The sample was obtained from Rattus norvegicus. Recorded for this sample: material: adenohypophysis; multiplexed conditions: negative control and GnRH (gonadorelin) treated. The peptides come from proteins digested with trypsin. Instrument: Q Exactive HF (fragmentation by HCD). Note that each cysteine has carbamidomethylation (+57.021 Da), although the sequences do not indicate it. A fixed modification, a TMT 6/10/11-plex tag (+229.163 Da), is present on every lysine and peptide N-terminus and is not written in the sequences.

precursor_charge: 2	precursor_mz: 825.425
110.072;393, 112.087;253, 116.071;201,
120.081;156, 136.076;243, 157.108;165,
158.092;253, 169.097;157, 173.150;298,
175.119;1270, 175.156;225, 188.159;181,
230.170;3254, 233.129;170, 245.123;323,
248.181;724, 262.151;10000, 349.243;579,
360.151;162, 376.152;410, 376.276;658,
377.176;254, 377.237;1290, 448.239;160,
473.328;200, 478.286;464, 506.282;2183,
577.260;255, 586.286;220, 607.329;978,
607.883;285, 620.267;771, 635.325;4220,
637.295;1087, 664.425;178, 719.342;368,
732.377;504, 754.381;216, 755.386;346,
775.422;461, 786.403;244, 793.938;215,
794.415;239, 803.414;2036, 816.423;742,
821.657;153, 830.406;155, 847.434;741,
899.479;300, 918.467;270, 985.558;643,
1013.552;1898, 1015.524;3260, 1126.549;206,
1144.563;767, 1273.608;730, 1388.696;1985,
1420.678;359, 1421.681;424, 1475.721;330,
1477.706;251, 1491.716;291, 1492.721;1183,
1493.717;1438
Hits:
* FEEPAPLPYDSR, probability 0.99
Modifications: only the fixed ones | Explained intensity: 81% | Cleavages seen: 9 of 11 | Source protein: Tight junction protein ZO-1 (Tjp1, A0A0G2K2P5) | Residues the ladder does not order: P6-L7, P8-Y9
Marked peaks:
262.151 → y2
635.325 → b3
1015.524 → y9
230.170 → cleaved tag
506.282 → b2
803.414 → b5
1388.696 → b10
1013.552 → b7
377.237 → b1
175.119 → y1
637.295 → y5
607.329 → a3
620.267 → y5-NH3
1144.563 → y10
816.423 → precursor-H2O²⁺
847.434 → y7
1273.608 → y11
985.558 → a7
349.243 → a1
732.377 → b4
478.286 → a2
775.422 → a5
376.152 → PYD internal
1475.721 → b11
245.123 → y2-NH3
918.467 → y8
377.176 → y3
112.087 → imm R-NH3
158.092 → y1-NH3
136.076 → imm Y
586.286 → PLPYD internal
1126.549 → y10-H2O
157.108 → y1-H2O
360.151 → y3-NH3
169.097 → PA internal
120.081 → imm F
830.406 → y7-NH3